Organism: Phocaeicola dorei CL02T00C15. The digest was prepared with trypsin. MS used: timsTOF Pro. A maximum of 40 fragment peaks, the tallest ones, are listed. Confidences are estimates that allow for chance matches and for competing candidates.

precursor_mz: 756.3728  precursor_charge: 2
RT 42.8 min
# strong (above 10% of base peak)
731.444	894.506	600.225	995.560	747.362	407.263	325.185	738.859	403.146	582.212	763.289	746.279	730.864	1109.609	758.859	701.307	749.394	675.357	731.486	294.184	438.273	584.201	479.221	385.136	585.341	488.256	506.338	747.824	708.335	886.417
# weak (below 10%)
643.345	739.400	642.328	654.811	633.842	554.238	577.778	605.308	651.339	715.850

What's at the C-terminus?
Residue: lysine (K).

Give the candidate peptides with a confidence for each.
EGSENTYPQVLFK (prob. 99%)

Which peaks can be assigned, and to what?
294.184: y2 | 407.263: y3 | 506.338: y4 | 731.444: y6 | 894.506: y7 | 995.560: y8 | 1109.609: y9 | 403.146: b4 | 385.136: b4-H2O | 600.225: b6-H2O | 763.289: b7-H2O | 747.362: parent-H2O 2+ | 325.185: internal PQV | 438.273: internal PQVL | 585.341: internal PQVLF

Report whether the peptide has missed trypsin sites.
Missed sites: 0.

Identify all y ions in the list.
y2, y3, y4, y6, y7, y8 and y9.

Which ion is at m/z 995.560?
That peak, m/z 995.560, is y8: the last 8 residues (TYPQVLFK), charge 1+.